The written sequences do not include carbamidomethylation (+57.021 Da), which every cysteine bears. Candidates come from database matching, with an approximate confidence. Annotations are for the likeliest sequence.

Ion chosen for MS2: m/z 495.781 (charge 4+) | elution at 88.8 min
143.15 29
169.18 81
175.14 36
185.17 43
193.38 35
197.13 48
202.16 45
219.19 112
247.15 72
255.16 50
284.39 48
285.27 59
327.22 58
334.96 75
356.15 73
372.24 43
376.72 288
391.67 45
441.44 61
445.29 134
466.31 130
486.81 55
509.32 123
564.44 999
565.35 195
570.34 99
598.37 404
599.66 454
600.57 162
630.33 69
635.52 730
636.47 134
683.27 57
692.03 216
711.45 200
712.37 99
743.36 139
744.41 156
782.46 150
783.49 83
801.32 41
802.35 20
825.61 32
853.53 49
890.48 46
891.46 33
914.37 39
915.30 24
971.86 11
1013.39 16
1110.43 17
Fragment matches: y1 (175.14) | b2-NH3 (197.13) | b3 (327.22) | b7(2+) (356.15) | y9(3+) (376.72) | b8(2+) (391.67) | y3 (445.29) | y7(2+) (466.31) | b5-H2O (509.32) | y9(2+) (564.44) | a6 (570.34) | b6 (598.37) | y10(2+) (599.66) | y11(2+) (635.52) | y12(2+) (692.03) | b7 (711.45) | b7 M+1 (712.37) | b8 (782.46) | b8 M+1 (783.49) | y6-NH3 (801.32) | y6-NH3 M+1 (802.35) | b9 (853.53) | y7-NH3 (914.37) | y7-NH3 M+1 (915.30)
Proposed sequence: RGLISALAAPVLEEDRNR
Confidence: 0.90
Lower-ranked matches: none close
Mods: none | Formula: C84H146N28O27 | Theoretical neutral mass: 1979.0912 Da | Intensity explained: 71% | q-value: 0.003 | Protein match: Apolipoprotein Bb, tandem duplicate 1 isoform X1 (apobb.1, A0A8M2B7H0) | Protein positions: 141-158 | Taxon: Danio rerio | Order not fixed by the main ion series: R1-L3, I4-A6, P10-V11, L12-D15, R16-N17

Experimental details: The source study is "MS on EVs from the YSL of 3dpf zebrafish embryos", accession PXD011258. Sample species: Danio rerio. Recorded for this sample: material: extracellular vesicles. Protease: trypsin. Which instrument and fragmentation? LTQ Orbitrap and HCD. Fragment m/z values are accurate only to about 0.5.